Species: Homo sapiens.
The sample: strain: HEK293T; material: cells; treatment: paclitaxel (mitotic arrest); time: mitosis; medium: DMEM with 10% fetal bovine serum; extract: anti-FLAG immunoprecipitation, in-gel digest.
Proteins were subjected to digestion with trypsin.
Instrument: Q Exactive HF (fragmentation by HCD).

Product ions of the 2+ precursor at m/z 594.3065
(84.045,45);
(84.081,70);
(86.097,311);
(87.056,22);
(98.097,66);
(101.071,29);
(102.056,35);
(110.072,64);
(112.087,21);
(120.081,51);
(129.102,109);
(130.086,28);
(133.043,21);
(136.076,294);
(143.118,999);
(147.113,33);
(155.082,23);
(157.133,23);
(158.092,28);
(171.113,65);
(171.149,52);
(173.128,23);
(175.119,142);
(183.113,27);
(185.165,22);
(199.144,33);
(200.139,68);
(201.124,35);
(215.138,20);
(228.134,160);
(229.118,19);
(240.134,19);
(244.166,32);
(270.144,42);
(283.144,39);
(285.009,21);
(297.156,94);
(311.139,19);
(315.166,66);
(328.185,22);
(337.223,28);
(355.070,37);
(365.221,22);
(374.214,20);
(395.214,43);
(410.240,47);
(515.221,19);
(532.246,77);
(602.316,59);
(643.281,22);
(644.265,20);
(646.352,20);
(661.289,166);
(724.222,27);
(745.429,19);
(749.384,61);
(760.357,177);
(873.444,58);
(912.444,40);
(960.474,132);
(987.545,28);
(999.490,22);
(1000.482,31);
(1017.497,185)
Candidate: (cam)-LGSLVENNER (probable, 85%)
Mods: carbamidomethylation on the N-terminus
Backbone bonds with an ion: 7 of 9
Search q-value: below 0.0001
Observed mass: 1186.598 Da
Residues whose order the peaks leave open: N7-E9
Identified fragments: 175.119 [y1], 532.246 [y4], 661.289 [y5], 760.357 [y6], 873.444 [y7], 960.474 [y8], 1017.497 [y9], 171.113 [b1], 228.134 [b2], 315.166 [b3], 158.092 [y1-NH3], 515.221 [y4-NH3], 643.281 [y5-H2O], 644.265 [y5-NH3], 999.490 [y9-H2O], 297.156 [b3-H2O], 410.240 [b4-H2O], 143.118 [a1], 200.139 [a2], 173.128 [int SL-CO], 183.113 [int SL-H2O], 201.124 [int SL], 229.118 [int VE], 84.045 [immonium E-H2O], 86.097 [immonium L/I], 87.056 [immonium N], 102.056 [immonium E], 112.087 [immonium R-NH3]